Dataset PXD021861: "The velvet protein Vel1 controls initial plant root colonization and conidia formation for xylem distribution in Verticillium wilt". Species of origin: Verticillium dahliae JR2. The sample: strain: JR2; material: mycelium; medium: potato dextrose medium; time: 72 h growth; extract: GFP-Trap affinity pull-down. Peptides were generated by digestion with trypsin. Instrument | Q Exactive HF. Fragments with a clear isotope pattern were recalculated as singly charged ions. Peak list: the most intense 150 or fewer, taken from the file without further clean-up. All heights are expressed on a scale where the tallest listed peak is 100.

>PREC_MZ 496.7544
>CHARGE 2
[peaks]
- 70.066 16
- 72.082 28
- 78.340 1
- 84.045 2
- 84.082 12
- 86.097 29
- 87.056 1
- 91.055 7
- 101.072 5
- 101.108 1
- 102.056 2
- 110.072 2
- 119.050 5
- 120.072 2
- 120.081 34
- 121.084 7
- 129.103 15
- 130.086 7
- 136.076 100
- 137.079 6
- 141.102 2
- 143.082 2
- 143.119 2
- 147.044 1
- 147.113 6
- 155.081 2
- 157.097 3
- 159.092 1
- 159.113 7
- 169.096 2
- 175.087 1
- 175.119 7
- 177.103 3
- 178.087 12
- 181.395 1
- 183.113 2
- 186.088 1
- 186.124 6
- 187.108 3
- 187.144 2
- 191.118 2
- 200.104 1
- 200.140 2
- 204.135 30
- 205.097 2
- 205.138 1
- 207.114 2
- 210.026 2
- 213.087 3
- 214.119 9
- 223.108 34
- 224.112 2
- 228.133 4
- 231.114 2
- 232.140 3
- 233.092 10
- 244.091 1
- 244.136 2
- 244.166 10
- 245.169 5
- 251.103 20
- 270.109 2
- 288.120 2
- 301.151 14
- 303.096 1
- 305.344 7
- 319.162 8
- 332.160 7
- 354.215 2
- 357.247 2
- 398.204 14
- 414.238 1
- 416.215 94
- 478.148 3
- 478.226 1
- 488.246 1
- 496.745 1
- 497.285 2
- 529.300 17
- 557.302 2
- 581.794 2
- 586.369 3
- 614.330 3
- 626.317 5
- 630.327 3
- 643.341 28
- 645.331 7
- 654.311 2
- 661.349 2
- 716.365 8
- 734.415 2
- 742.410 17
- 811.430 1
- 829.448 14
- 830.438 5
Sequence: YSVNLPDGK (confidence 99%)
Modifications: none
Chemical formula: C44H69N11O15
Precursor mass error: -3.2 ppm
Share of listed intensity explained: 73%
Bonds covered: 8 of 8
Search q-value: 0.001
Residues the ladder does not order: none
Ion assignments:
- 147.113: y1
- 204.135: y2
- 319.162: y3
- 416.215: y4
- 529.300: y5
- 643.341: y6
- 742.410: y7
- 829.448: y8
- 251.103: b2
- 129.103: y1-H2O
- 130.086: y1-NH3
- 186.124: y2-H2O
- 187.108: y2-NH3
- 301.151: y3-H2O
- 398.204: y4-H2O
- 626.317: y6-NH3
- 811.430: y8-H2O
- 233.092: b2-H2O
- 332.160: b3-H2O
- 223.108: a2
- 488.246: precursor-NH3^2
- 200.140: int. NL-CO
- 213.087: int. PD
- 214.119: int. VN
- 228.133: int. NL
- 270.109: int. PDG
- 414.238: int. SVNL
- 70.066: imm P
- 72.082: imm V
- 84.082: imm K-NH3
- 86.097: imm L/I
- 87.056: imm N
- 101.108: imm K
- 136.076: imm Y
- 137.079: imm Y+i
- 205.138: y2+i
- 224.112: a2+i